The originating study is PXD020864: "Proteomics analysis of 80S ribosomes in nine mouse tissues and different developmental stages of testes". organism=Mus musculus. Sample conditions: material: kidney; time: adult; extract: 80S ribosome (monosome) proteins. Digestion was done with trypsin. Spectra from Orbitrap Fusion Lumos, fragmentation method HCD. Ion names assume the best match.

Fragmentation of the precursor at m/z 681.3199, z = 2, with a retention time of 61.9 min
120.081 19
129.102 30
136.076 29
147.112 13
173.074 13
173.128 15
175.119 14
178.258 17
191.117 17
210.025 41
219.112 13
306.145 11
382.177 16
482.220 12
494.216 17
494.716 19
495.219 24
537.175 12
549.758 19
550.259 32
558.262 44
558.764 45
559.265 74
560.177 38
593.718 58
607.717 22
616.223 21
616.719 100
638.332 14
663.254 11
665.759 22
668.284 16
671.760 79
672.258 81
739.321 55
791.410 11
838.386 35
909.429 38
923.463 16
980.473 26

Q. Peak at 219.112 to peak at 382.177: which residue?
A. It works out to 163.065, which fits tyrosine (Y) (residue mass 163.063).

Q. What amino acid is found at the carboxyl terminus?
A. That is arginine (R).

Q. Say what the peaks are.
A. y(1) +R (175.119); y(3) +C(+57.02)F (482.220); y(5) +AD (668.284); y(6) +A (739.321); y(7) +V (838.386); y(8) +A (909.429); y(9) +A (980.473); b(2) +AF (219.112); b(3) +Y (382.177); a(2) (191.117); int. YAA (306.145); immonium F (120.081); immonium Y (136.076)

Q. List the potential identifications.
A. AFYAAVAADC(+57.02)FR, probability 0.99

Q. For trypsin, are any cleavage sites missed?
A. No.